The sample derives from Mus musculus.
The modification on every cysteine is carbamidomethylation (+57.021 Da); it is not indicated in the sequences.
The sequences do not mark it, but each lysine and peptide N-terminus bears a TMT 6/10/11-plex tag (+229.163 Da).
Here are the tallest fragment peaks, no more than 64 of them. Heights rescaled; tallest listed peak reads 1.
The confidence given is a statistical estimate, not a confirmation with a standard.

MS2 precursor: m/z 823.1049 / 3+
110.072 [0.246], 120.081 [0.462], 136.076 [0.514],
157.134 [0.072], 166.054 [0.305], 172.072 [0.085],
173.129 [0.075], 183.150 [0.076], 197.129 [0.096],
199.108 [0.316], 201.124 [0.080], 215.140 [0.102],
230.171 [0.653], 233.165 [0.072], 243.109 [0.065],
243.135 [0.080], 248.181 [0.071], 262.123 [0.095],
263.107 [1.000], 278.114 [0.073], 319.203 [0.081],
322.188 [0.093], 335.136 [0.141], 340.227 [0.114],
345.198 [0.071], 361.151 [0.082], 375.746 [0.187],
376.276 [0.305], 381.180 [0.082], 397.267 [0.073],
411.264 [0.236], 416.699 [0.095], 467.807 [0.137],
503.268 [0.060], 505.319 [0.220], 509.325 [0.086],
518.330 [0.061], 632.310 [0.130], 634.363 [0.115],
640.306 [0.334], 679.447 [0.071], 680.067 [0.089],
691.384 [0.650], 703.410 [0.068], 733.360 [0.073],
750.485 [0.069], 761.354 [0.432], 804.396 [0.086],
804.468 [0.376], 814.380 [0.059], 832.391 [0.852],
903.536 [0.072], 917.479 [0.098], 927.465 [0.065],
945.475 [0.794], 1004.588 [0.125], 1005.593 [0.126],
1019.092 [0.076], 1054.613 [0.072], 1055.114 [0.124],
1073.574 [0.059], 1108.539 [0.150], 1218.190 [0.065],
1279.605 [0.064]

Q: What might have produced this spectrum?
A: N[Deamidated]GTEEALYNGAITVLGEEK, confident, 99%

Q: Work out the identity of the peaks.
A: 832.391 = b6, 945.475 = b7, 230.171 = intact tag, 691.384 = y4, 136.076 = Imm-Y, 761.354 = b5, 804.468 = y5, 376.276 = y1, 505.319 = y2, 1108.539 = b8, 335.136 = int. YNG, 632.310 = b4, 1005.593 = y7 iso1, 1004.588 = y7, 634.363 = y3, 215.140 = int. IT, 917.479 = a7, 197.129 = int. IT-H2O, 804.396 = a6, 172.072 = int. NG, 201.124 = int. TV, 173.129 = int. TV-CO, 733.360 = a5, 278.114 = int. YN, 903.536 = y6, 345.198 = b1, 243.109 = int. NGA, 927.465 = b7-H2O, 1279.605 = b10, 503.268 = b3, 814.380 = b6-H2O

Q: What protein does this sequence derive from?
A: ATP-binding cassette sub-family A member 9 (Abca9, Q8K449), residues 948 to 966.

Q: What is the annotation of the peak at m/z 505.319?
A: Ion: y2. m/z: 505.319. Corresponds to the last 2 residues (EK), charge 1+.